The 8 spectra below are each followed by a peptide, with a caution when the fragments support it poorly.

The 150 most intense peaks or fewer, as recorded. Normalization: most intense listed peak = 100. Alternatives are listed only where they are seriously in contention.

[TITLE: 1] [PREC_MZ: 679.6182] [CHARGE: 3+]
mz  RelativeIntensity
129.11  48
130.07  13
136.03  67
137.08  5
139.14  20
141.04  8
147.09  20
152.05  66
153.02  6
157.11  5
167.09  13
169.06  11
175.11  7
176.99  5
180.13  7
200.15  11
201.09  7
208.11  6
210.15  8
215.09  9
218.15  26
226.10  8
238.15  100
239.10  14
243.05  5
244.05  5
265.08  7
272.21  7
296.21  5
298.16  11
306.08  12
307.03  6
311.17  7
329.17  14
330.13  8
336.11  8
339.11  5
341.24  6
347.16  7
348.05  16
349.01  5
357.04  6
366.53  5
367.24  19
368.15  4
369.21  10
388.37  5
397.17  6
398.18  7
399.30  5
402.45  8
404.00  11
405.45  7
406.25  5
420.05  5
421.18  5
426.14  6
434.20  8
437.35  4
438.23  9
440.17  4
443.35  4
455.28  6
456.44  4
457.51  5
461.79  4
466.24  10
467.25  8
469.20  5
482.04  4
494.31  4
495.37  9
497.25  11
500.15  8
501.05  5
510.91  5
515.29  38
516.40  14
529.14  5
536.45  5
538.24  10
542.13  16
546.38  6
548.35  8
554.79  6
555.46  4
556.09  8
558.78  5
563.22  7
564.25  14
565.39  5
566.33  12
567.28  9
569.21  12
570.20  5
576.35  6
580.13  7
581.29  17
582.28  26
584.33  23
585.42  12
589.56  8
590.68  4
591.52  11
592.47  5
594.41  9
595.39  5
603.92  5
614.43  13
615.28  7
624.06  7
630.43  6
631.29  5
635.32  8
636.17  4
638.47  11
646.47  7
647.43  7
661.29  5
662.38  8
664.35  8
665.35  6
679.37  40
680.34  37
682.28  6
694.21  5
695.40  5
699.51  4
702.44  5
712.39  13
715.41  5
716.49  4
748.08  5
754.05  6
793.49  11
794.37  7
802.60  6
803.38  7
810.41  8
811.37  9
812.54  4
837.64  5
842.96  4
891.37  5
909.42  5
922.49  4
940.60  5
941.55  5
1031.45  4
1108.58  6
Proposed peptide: S[Phospho]PAEAKS[Phospho]PAEVKS[Phospho]PAEAK
Probability: 99%
PTMs: phosphorylation on S1, phosphorylation on S7 and phosphorylation on S13
Chemical formula: C77H132N21O37P3
Species: Mus musculus
Assignments:
129.11,y1-H2O
147.09,y1
167.09,b2-H3PO4
200.15,y2-H2O
218.15,y2
238.15,b3-H3PO4
265.08,b2
329.17,y3-H2O
336.11,b3
367.24,b4-H3PO4 or b7-H3PO4 2+
438.23,b5-H3PO4
497.25,y5-H2O
515.29,y5
516.40,y5 isotope
566.33,b6-H3PO4
584.33,y6-H3PO4
585.42,y6-H3PO4 isotope
614.43,b11 2+
638.47,y12-H3PO4 2+
682.28,y6
712.39,y7-H3PO4
810.41,y7
811.37,y8-H3PO4
812.54,y8-H3PO4 isotope
909.42,y8

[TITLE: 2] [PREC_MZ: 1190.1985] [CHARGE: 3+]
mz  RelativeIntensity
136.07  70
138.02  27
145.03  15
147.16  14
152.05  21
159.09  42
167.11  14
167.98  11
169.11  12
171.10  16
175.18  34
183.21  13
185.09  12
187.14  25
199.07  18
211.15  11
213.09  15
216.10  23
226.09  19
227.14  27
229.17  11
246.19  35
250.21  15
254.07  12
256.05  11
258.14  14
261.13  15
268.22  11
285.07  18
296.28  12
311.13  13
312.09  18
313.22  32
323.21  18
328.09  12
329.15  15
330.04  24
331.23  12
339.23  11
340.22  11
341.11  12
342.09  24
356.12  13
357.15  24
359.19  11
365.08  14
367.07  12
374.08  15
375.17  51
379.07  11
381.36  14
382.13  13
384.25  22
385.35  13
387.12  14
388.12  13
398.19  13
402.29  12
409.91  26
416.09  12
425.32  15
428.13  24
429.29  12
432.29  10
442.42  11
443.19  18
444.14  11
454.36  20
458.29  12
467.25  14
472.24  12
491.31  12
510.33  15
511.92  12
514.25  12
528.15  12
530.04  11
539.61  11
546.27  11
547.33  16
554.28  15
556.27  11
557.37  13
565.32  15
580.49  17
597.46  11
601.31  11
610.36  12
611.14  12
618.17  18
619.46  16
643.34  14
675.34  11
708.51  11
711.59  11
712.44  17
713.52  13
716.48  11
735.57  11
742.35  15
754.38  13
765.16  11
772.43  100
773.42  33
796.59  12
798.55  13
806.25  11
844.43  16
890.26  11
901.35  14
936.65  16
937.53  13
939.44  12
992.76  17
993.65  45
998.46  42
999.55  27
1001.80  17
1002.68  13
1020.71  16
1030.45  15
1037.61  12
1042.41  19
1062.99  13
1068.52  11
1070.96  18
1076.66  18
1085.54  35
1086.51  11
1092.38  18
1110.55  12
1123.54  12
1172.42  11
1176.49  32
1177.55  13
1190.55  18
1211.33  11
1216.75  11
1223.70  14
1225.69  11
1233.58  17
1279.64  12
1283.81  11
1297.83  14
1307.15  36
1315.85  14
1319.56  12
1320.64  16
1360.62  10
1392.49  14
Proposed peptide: unidentified

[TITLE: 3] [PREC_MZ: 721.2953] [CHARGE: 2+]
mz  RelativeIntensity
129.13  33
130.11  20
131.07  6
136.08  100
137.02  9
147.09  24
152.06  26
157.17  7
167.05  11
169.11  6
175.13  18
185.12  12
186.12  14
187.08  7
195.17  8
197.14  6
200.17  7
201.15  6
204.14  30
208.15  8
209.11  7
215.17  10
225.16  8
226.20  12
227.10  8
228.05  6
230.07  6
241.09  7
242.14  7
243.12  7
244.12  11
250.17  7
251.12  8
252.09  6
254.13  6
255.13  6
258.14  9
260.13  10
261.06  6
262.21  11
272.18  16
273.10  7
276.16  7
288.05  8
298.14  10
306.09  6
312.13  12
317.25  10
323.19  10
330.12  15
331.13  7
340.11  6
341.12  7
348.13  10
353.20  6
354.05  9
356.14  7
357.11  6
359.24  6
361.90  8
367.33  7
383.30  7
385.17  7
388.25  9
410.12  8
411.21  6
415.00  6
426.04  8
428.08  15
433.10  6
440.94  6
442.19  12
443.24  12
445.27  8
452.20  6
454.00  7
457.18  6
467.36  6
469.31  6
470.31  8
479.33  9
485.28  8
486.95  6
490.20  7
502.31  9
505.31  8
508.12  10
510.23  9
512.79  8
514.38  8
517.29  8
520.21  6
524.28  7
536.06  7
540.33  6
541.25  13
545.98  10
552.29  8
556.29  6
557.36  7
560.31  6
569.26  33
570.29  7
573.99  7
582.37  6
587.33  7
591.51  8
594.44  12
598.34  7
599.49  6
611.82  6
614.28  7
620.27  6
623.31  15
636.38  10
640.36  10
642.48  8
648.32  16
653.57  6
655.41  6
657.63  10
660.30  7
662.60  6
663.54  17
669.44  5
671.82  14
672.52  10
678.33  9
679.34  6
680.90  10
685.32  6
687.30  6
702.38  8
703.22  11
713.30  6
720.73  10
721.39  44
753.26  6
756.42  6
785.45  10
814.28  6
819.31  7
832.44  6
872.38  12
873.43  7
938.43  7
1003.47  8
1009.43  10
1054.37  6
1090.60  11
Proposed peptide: SS[Phospho]PSMSHMEALGK
Probability: 65%
Not ruled out: SSPS[Phospho]MSHMEALGK, 20%; S[Phospho]SPSMSHMEALGK, 15%
These differ only in where the modification sits.
Species: Mus musculus
Assignments (best match):
129.13,y1-H2O
147.09,y1
157.17,b2-H3PO4
186.12,y2-H2O
204.14,y2
254.13,b3-H3PO4
255.13,b2
317.25,y3
341.12,b4-H3PO4
388.25,y4
502.31,y9 2+
517.29,y5
545.98,y10 2+
594.44,y11 2+
648.32,y6
672.52,precursor-H3PO4 2+
785.45,y7
872.38,y8
873.43,y8 isotope
1003.47,y9
1054.37,b9
1090.60,y10

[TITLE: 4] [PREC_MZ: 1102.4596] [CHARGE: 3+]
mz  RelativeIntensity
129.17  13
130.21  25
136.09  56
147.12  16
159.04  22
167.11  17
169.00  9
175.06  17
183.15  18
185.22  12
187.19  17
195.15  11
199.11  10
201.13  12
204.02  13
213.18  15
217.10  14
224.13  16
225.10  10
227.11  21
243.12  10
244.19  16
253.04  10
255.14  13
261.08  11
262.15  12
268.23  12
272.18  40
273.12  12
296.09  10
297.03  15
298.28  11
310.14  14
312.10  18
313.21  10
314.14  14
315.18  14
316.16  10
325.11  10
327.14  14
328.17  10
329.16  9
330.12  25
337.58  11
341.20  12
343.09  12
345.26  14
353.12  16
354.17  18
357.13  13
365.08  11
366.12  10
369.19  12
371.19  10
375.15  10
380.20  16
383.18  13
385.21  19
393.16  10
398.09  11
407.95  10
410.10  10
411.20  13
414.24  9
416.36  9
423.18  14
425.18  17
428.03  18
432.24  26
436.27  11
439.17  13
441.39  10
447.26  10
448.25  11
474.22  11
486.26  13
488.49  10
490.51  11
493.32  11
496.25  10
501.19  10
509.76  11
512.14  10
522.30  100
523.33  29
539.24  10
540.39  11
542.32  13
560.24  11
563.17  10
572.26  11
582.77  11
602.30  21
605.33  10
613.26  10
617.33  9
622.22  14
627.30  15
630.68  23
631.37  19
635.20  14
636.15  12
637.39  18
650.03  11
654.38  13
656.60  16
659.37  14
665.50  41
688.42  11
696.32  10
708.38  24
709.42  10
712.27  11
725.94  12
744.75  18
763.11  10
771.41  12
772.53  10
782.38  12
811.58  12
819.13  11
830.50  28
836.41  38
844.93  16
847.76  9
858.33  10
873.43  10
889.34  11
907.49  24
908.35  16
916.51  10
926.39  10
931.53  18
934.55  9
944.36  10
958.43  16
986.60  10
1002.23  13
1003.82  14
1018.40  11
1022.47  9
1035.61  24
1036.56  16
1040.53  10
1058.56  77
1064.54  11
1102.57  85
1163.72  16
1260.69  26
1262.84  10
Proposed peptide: unknown

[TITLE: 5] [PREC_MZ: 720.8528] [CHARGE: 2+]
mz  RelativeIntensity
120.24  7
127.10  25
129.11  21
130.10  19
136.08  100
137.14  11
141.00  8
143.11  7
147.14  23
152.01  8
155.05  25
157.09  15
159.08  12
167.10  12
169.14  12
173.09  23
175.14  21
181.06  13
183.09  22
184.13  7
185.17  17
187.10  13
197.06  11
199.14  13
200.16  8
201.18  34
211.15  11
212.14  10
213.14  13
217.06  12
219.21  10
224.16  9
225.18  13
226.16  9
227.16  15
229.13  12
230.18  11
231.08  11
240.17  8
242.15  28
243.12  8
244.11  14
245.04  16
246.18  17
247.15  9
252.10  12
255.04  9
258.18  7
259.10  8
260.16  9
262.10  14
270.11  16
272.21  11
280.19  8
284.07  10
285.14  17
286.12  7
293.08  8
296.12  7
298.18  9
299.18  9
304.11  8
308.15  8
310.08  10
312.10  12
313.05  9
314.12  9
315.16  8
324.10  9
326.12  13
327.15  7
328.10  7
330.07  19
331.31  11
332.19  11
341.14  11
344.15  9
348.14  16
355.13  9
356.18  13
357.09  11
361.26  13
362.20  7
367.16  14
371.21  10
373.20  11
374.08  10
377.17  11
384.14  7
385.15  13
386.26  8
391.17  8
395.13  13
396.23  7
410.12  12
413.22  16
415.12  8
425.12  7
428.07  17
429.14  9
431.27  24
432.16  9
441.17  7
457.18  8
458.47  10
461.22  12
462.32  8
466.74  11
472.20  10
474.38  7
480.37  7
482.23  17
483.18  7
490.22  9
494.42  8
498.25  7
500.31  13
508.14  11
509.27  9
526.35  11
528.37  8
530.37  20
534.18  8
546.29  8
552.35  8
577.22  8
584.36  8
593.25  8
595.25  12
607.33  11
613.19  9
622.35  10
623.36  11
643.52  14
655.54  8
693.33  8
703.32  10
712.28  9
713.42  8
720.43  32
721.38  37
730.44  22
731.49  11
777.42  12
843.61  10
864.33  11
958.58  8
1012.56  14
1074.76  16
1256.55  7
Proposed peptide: SS[Phospho]LDDLSIVGQVK
Probability: 65%
Not ruled out: S[Phospho]SLDDLSIVGQVK, 35%
These differ only in where the modification sits.
Species: Mus musculus
Assignments (best match):
129.11,y1-H2O
147.14,y1
157.09,b2-H3PO4
229.13,y2-NH3
246.18,y2
255.04,b2
270.11,b3-H3PO4
385.15,b4-H3PO4
431.27,y4
432.16,y4 isotope
483.18,b4
530.37,y5
613.19,b6-H3PO4
643.52,y6
693.33,b6-H2O
730.44,y7
731.49,y7 isotope
843.61,y8
958.58,y9

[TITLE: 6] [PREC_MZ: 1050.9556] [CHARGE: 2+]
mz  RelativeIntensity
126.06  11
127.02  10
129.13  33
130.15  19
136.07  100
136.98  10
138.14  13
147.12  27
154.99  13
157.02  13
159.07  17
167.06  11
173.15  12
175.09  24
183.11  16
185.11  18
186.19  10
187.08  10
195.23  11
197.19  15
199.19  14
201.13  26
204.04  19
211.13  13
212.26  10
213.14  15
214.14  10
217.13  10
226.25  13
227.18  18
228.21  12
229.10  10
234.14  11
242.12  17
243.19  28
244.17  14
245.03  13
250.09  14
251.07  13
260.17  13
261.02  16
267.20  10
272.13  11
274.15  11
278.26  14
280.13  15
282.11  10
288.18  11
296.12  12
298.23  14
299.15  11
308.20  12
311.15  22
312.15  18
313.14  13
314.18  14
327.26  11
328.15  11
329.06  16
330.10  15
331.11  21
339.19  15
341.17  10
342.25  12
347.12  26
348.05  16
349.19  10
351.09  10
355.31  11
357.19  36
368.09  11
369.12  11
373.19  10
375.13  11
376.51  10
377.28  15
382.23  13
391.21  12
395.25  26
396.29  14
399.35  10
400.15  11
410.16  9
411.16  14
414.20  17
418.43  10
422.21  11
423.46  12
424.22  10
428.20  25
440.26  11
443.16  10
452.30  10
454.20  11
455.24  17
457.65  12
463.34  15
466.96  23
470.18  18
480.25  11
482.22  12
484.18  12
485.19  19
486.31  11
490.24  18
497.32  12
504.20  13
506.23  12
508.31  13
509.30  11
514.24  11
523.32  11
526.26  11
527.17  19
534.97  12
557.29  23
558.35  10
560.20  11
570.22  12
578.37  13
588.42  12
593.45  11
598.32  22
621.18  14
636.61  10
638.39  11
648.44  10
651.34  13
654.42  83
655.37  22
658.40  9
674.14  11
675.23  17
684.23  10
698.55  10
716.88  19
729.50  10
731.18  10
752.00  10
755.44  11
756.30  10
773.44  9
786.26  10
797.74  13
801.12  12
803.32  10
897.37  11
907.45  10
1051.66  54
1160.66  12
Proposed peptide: AGSDGDIMDSSTET[Phospho]PPISIK
Probability: 70%
Not ruled out: AGSDGDIMDSST[Phospho]ETPPISIK, 5%; AGSDGDIMDSS[Phospho]TETPPISIK, 5%
These differ only in where the modification sits.
Assignments (best match):
129.13,b2 or y1-H2O
147.12,y1
243.19,y2-NH3
260.17,y2
331.11,b4
347.12,y3
485.19,b6-H2O
557.29,y5
558.35,y5 isotope
654.42,y6
655.37,y6 isotope

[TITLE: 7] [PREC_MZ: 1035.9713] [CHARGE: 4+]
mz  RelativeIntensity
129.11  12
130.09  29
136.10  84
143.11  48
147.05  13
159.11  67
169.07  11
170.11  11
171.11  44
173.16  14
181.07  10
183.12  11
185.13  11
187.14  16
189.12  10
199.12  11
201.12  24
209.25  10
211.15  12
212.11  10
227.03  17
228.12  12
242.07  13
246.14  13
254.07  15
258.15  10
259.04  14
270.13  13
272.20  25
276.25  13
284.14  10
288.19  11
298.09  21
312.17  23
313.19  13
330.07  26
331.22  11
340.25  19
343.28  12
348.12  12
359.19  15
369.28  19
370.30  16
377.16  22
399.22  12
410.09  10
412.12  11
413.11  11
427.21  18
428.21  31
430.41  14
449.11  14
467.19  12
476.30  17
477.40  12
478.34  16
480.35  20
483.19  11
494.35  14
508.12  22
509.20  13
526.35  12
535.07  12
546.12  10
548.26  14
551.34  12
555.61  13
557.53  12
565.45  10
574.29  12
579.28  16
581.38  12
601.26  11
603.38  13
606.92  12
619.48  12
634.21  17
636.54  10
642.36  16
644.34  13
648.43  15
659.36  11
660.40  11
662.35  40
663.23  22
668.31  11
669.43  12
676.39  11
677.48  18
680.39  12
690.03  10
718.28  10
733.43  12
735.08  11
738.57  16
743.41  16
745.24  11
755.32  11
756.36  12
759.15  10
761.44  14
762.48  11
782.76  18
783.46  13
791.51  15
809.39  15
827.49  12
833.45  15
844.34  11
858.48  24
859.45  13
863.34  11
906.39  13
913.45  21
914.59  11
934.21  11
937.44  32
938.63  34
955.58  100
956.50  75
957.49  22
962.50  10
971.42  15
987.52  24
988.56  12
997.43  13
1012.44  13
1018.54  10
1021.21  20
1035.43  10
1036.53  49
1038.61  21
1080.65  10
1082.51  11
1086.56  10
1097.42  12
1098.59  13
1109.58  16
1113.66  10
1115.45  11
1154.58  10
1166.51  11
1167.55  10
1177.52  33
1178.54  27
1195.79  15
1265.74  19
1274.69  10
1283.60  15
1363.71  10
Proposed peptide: unknown

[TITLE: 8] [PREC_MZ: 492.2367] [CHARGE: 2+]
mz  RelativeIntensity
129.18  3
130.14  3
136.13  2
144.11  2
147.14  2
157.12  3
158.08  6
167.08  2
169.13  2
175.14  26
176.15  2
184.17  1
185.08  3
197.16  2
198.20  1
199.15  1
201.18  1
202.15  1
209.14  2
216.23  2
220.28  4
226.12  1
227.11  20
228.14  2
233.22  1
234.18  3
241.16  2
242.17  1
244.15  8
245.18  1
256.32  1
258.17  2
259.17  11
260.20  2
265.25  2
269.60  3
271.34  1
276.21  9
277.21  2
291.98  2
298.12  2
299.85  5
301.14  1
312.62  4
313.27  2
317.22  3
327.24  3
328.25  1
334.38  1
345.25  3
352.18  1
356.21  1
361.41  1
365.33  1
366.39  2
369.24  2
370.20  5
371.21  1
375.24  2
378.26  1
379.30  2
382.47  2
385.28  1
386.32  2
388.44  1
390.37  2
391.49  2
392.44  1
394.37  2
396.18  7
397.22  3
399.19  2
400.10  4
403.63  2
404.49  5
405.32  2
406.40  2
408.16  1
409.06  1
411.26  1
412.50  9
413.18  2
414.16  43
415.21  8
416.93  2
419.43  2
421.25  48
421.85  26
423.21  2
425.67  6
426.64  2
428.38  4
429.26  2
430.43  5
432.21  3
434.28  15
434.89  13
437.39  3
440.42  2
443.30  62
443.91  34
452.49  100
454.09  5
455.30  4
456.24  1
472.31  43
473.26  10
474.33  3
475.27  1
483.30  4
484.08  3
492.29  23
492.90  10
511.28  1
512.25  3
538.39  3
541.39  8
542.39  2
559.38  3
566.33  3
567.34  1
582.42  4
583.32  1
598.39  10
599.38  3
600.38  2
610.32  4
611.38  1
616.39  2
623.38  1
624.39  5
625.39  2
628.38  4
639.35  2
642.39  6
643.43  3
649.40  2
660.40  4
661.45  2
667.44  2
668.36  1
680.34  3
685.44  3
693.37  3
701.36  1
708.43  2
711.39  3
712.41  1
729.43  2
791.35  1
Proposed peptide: RSTSLPS[Phospho]R
Probability: 60%
Not ruled out: RSTS[Phospho]LPSR, 30%
These differ only in where the modification sits.
Species: Mus musculus
Assignments (best match):
129.18,a1
175.14,y1
227.11,b2-NH3
317.22,a3
327.24,b3-H2O
345.25,b3
414.16,y7 2+ or b4-H2O
421.25,y3-H2O
432.21,b4
443.30,precursor-H3PO4 2+
541.39,y5-H3PO4
542.39,y5-H3PO4 isotope
624.39,b6-H2O
639.35,y5
711.39,b7-H3PO4
712.41,b7-H3PO4 isotope
729.43,y7-H3PO4

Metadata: Sampled organism(s): Mus musculus. For these measurements the instrument was Orbitrap Fusion Lumos. Fragment tolerance: 0.5 m/z.